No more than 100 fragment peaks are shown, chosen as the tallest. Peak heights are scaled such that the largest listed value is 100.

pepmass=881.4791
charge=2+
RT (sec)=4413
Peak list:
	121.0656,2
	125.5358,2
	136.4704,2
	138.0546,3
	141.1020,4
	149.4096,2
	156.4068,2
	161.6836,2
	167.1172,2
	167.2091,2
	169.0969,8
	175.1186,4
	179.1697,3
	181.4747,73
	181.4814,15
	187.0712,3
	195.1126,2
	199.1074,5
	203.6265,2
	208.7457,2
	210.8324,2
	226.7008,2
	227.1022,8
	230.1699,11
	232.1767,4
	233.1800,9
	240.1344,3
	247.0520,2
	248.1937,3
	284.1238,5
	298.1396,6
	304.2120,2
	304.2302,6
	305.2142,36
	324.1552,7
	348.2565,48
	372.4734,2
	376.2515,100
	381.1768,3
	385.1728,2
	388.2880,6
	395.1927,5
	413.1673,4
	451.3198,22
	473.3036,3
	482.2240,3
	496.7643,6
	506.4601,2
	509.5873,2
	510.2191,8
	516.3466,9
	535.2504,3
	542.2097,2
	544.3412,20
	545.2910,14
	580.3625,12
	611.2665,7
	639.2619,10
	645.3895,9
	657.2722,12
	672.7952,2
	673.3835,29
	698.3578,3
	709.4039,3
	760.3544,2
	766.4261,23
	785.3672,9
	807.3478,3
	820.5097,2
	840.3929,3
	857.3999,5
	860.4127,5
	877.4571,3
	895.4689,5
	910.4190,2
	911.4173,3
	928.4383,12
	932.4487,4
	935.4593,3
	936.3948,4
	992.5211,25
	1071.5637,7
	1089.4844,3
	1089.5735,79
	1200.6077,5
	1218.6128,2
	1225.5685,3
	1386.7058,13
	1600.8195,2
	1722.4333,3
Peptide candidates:
  [TMTpro]-APAEPPEGEEK[TMTpro]	0.99
Modifications: a TMTpro tag on the N-terminus and a TMTpro tag on K11
Molecular formula: C65[13C]14H126N14[15N]4O26
Mass error: -0.3 ppm
Intensity explained: 68%
Bonds covered: 10 of 10
From protein: Chromodomain-helicase-DNA-binding protein 4 (Chd4, Q6PDQ2)
Location: 1610-1620
Organism: Mus musculus
Residues whose order the peaks leave open: none
Labelled peaks:
mz,ion
141.1020,internal-PA-CO
167.1172,internal-PP-CO
169.0969,internal-PA
187.0712,internal-EG
195.1126,internal-PP
199.1074,internal-EP-CO
227.1022,internal-EP
284.1238,internal-PEG
298.1396,internal-PAE
305.2142,cleaved tag
324.1552,internal-EPP
348.2565,a1
376.2515,b1
381.1768,internal-PPEG
395.1927,internal-PAEP
413.1673,internal-PEGE
451.3198,y1
473.3036,b2
496.7643,y6^2
510.2191,internal-PPEGE
516.3466,a3
542.2097,internal-PEGEE
544.3412,b3
545.2910,y7^2
580.3625,y2
639.2619,internal-PPEGEE
645.3895,a4
673.3835,b4
709.4039,y3
766.4261,y4
877.4571,y5-H2O
895.4689,y5
992.5211,y6
1071.5637,y7-H2O
1089.5735,y7
1200.6077,y8-H2O
1218.6128,y8
1386.7058,y10

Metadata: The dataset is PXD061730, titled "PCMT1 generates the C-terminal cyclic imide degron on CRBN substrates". Species in the dataset: Homo sapiens and Mus musculus. The sample: run type: fraction series; material: hippocampus; tmt channels: wild type and Crbn knockout mice (4 each); fraction: 4. Digestion of the proteins employed trypsin. The spectra come from Orbitrap Eclipse, and fragmentation was by HCD.